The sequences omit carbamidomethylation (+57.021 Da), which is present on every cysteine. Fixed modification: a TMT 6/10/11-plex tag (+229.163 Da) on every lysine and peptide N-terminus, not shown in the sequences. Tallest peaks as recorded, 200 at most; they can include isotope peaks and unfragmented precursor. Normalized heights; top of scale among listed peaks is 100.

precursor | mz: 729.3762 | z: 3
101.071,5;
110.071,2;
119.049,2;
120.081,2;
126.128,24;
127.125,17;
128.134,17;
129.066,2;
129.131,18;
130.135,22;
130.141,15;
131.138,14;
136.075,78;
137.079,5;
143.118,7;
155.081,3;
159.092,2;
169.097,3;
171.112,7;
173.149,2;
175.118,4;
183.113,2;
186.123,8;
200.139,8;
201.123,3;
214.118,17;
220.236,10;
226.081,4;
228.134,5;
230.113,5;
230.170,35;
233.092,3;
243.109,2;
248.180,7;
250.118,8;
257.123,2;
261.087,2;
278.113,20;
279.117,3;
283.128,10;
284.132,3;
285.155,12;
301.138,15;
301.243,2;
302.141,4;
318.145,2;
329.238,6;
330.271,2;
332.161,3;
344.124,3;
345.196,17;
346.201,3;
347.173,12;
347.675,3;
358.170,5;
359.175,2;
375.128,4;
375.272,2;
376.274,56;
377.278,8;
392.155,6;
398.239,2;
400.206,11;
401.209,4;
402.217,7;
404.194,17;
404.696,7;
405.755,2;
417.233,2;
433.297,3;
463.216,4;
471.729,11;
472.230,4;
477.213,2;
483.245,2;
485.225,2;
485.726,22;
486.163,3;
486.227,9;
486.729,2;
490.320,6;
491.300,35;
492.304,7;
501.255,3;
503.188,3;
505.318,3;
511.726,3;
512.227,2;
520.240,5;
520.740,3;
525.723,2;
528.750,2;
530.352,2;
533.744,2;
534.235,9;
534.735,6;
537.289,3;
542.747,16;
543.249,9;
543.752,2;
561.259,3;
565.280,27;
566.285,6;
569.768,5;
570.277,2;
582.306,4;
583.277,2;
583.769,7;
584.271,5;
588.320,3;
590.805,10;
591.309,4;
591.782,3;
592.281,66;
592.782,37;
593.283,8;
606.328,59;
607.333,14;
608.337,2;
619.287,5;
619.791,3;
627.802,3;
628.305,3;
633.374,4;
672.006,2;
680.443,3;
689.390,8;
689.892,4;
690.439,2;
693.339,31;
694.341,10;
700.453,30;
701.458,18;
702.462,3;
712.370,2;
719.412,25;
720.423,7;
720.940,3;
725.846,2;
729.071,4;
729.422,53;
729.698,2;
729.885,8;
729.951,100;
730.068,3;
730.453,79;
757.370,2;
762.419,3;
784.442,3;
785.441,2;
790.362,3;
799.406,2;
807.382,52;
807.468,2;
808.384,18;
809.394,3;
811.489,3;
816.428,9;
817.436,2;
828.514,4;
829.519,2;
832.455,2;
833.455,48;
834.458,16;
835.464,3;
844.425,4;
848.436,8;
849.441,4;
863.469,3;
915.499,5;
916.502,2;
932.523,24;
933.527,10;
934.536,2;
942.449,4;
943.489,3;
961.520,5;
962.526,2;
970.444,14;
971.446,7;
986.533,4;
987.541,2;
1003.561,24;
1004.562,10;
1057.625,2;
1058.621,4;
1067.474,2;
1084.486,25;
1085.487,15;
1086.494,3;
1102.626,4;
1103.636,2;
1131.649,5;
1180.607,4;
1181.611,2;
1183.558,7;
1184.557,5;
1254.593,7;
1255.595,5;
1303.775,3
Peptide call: N(deam)GYQNYNVAVNLDDK (99%)
PTMs: deamidation on N1 | Molecular formula: C90[13C]8H150N22[15N]2O32 | Calculated mass: 2185.1057 Da | Error: +0.5 ppm | Explained intensity: 53% | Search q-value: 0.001 | From protein: Homocysteine biosynthesis enzyme sulfur-incorporation domain-containing protein (DQK91_03270, A0A6P1ZK58) | Species: Oceanidesulfovibrio marinus | Residues whose order the peaks leave open: none
Peak identities: Q immonium at 101.071 | reporter ion at 126.128 | reporter ion at 127.125 | reporter ion at 128.134 | reporter ion at 129.131 | reporter ion at 130.135 | reporter ion at 130.141 | reporter ion at 131.138 | Y immonium at 136.075 | Y immonium iso1 at 137.079 | internal-VA-CO at 143.118 | internal-VA at 171.112 | internal-NV-CO at 186.123 | internal-NL-CO at 200.139 | internal-NV at 214.118 | internal-NL at 228.134 | intact tag at 230.170 | internal-QN at 243.109 | internal-NY-CO at 250.118 | internal-NY at 278.113 | internal-NY iso1 at 279.117 | internal-NVA at 285.155 | b1 at 345.196 | b1 iso1 at 346.201 | y1 at 376.274 | y1 iso1 at 377.278 | internal-NYN at 392.155 | internal-AVNL at 398.239 | b2 at 402.217 | y5(2+) at 417.233 | y2 at 491.300 | y2 iso1 at 492.304 | a3 at 537.289 | b3 at 565.280 | b3 iso1 at 566.285 | y3-H2O at 588.320 | y3 at 606.328 | y3 iso1 at 607.333 | y3 iso2 at 608.337 | b4 at 693.339 | b4 iso1 at 694.341 | y4 at 719.412 | b5-NH3 at 790.362 | b5 at 807.382 | b5 iso1 at 808.384 | b5 iso2 at 809.394 | y5-NH3 at 816.428 | y5-NH3 iso1 at 817.436 | y5 at 833.455 | y5 iso1 at 834.458 | y5 iso2 at 835.464 | y6-NH3 at 915.499 | y6-NH3 iso1 at 916.502 | y6 at 932.523 | y6 iso1 at 933.527 | y6 iso2 at 934.536 | a6 at 942.449 | b6 at 970.444 | b6 iso1 at 971.446 | y7-NH3 at 986.533 | y7-NH3 iso1 at 987.541 | y7 at 1003.561 | y7 iso1 at 1004.562 | b7 at 1084.486 | b7 iso1 at 1085.487 | b7 iso2 at 1086.494 | y8 at 1102.626 | y8 iso1 at 1103.636 | b8 at 1183.558 | b8 iso1 at 1184.557 | b9 at 1254.593 | b9 iso1 at 1255.595

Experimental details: Sample source (organism): Oceanidesulfovibrio marinus. Recorded for this sample: run type: fraction series; strain: CS1; material: cells. Protein cleavage by trypsin. Run on Q Exactive Plus, fragmented with HCD.